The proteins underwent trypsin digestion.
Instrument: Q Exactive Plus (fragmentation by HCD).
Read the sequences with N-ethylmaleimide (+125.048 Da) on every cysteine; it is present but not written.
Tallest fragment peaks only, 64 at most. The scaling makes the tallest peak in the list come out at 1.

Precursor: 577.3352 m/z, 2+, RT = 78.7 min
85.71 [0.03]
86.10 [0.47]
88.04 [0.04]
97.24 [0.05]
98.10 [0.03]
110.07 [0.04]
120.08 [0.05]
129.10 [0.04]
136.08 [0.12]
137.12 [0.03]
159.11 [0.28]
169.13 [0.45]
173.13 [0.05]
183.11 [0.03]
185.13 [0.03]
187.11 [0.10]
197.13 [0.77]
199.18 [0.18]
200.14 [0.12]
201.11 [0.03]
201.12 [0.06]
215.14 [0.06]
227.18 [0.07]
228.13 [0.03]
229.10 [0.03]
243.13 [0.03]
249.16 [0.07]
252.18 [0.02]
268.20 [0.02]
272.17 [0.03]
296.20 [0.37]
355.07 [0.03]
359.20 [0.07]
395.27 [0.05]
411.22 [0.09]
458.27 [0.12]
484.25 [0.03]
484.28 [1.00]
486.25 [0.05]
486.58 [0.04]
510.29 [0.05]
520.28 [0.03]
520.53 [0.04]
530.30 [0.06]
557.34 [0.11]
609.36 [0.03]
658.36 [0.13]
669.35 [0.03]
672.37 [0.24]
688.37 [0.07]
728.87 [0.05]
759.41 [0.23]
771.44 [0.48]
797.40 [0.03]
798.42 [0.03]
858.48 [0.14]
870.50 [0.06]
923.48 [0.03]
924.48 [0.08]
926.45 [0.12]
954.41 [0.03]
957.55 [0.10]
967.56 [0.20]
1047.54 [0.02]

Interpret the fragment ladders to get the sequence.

Charge 2+ and m/z 577.3352 put the neutral mass of the precursor at 1152.656 Da.

For the y series, read from the C-terminus and start from water plus a proton (19.018):
y2 272.17: +253.15 = tentatively P + R, order unknown
y3 359.20: +87.03 = S
y4 458.27: +99.07 = V
y5 557.34: +99.07 = V
y6 672.37: +115.03 = D
y7 771.44: +99.07 = V
y8 870.50: +99.06 = V
y9 967.56: +97.06 = P
Subtracting the last y ion from MH+: 186.10 = tentatively S + V, order unknown

That gives <gap 186.10>PVVDVVS<gap 253.15>; these steps do not settle the rest.

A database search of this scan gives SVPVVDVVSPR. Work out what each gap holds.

SV weighs 186.100, for the gap of 186.10.
PR weighs 253.154, for the gap of 253.15.
The whole peptide comes to 1152.650 Da, against 1152.656 measured.

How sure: confident, 99%
Labelled peaks: y2 = 272.17; y3 = 359.20; y4 = 458.27; y5 = 557.34; y6 = 672.37; y7 = 771.44; y8 = 870.50; y9 = 967.56; y9++ = 484.28; b2 = 187.11; a2 = 159.11; int(VPV) = 296.20; int(VPVV) = 395.27; int(PVVD) = 411.22; int(PVVDV) = 510.29; int(PVVDVV) = 609.36; imm(D) = 88.04